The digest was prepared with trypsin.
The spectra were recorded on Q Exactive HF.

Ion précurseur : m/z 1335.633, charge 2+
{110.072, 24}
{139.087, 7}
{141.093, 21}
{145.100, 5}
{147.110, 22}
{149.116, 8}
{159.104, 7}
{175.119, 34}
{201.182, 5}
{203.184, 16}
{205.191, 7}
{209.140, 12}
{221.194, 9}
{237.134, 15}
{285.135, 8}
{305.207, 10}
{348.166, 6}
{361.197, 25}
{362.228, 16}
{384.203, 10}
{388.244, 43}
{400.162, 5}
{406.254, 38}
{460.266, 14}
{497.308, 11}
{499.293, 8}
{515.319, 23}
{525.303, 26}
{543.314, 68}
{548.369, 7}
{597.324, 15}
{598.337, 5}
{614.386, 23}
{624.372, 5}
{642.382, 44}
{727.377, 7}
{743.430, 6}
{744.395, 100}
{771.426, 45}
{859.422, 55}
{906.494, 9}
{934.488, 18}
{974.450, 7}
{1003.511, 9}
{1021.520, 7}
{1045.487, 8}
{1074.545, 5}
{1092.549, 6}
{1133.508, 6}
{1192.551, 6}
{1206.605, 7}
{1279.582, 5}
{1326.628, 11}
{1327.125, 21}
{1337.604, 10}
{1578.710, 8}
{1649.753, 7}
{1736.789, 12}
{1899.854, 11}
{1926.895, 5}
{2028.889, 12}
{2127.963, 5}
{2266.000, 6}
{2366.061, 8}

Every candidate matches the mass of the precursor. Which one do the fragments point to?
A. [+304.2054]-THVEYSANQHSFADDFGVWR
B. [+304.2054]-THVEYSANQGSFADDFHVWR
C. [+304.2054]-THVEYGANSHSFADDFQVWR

Best fit: B
Per candidate, the matched b and y ions number 17 for A, 25 for B and 12 for C.

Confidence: very high
Assignments: H immonium = 110.072, y(1) = 175.119, internal HV-CO = 209.140, internal HV = 237.134, internal FH = 285.135, y(2) = 361.197, internal FHV = 384.203, internal DFH = 400.162, b(1) = 406.254, y(3) = 460.266, a(2) = 515.319, b(2)-H2O = 525.303, b(2) = 543.314, y(4) = 597.324, a(3) = 614.386, b(3)-H2O = 624.372, b(3) = 642.382, y(5)-NH3 = 727.377, a(4) = 743.430, y(5) = 744.395, b(4) = 771.426, y(6) = 859.422, a(5) = 906.494, b(5) = 934.488, y(7) = 974.450, b(6)-H2O = 1003.511, b(6) = 1021.520, y(8) = 1045.487, b(7)-H2O = 1074.545, b(7) = 1092.549, y(9) = 1192.551, b(8) = 1206.605, y(10) = 1279.582, precursor-H2O++ = 1326.628, precursor-NH3++ = 1327.125, y(13) = 1578.710, y(14) = 1649.753, y(15) = 1736.789, y(16) = 1899.854, b(15) = 1926.895, y(17) = 2028.889, y(18) = 2127.963